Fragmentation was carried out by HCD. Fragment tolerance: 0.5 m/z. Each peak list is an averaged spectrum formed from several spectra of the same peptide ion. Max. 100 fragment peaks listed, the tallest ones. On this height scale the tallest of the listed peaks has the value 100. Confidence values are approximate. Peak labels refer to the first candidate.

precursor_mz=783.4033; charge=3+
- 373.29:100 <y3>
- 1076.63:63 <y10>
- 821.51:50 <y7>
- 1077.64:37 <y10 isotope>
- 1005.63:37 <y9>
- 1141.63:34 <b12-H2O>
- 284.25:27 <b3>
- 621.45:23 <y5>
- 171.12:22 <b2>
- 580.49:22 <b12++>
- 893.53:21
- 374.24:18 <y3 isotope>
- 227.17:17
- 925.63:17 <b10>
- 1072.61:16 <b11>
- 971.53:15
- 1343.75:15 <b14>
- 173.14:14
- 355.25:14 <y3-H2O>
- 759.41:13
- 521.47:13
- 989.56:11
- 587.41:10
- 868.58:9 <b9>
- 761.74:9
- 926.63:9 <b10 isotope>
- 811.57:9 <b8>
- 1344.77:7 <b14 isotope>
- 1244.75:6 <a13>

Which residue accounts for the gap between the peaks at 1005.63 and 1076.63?
The spacing comes out at 71.00. That corresponds to alanine (A), residue mass 71.04.

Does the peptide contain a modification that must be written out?
Yes, oxidation on M11.

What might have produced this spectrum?
AVLVGHSFGGM[+15.9949]SIALAAETFPEK, 0.99

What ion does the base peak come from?
m/z 373.29 is y3: the last 3 residues (PEK), charge 1+.

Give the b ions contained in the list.
b2, b3, b8, b9, b10, b11, b12 and b14.

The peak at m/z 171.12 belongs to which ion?
m/z 171.12: b2, the first 2 residues (AV), charge 1+.

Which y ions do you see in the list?
y3, y5, y7, y9 and y10.